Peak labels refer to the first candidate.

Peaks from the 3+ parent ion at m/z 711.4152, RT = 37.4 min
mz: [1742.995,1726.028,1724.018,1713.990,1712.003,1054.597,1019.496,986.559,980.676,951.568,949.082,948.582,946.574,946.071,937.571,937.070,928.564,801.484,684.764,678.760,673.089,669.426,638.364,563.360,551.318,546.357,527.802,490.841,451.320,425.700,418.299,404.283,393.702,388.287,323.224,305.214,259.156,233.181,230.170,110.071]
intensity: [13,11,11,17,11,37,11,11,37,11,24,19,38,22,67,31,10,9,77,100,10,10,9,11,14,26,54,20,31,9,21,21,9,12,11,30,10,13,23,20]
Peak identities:
- 305.214: whole tag
- 418.299: b1
- 451.320: y1
- 490.841: y3 2+
- 527.802: b7-H3PO4 2+
- 546.357: b2
- 678.760: parent-H3PO4 3+
- 980.676: y3
- 1054.597: b7-H3PO4
Top candidate: (tmtpro)-LQPERGS(ph)PK(tmtpro)K(tmtpro)
Est. probability: 0.90
Monoisotopic mass: 2131.2336 Da; Error: -4.6 ppm; Share of listed intensity explained: 38%; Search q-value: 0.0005; Observed mass: 2131.224 Da

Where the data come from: This one is from Homo sapiens. The sample: strain: HEC-50B; material: cells; time: 12 days culture; extract: phosphopeptides (Fe-NTA enrichment); mixed conditions: wild type and MAPK14 knockout, 2D monolayer and 3D spheroid; fraction: 2. The protease used was trypsin. How were the spectra acquired? On Orbitrap Exploris 480, using HCD.